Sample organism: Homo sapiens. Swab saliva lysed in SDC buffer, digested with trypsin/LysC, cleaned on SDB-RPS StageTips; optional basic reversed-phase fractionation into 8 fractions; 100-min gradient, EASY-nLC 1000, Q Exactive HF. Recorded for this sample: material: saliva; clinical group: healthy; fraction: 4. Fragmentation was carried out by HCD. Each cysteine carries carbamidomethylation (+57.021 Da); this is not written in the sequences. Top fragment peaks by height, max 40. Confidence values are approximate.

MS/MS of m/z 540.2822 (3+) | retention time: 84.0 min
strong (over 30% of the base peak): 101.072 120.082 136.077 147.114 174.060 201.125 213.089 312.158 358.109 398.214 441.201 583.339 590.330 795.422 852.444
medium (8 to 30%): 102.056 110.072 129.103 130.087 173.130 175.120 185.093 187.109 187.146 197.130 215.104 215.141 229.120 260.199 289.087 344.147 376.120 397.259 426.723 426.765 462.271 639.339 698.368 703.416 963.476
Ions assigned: 147.114 = y1 +K | 260.199 = y2 +L | 397.259 = y3 +H | 583.339 = y4 +W | 698.368 = y5 +D | 795.422 = y6 +P | 398.214 = y6(2+) | 852.444 = y7 +G | 426.723 = y7(2+) | 197.130 = b2 +VP | 312.158 = b3 +D | 639.339 = b6 +VEV | 129.103 = y1-H2O | 130.087 = y1-NH3 | 963.476 = y8-NH3 | 344.147 = int DVE | 441.201 = int PDVE | 101.072 = imm Q | 102.056 = imm E | 110.072 = imm H
Peptide call: VPDVEVQGPDWHLK
Conf.: very strong, 99%
Also possible: none close
PTMs: none
Molecular formula: C74H111N19O22
Theoretical neutral mass: 1617.8151 Da
Precursor mass error: +6.0 ppm
Intensity explained: 52%
Protein match: Neuroblast differentiation-associated protein AHNAK (AHNAK, Q09666)
Protein positions: 863-876
Observed mass: 1617.825 Da
Residues whose order the peaks leave open: V1-P2, V4-V6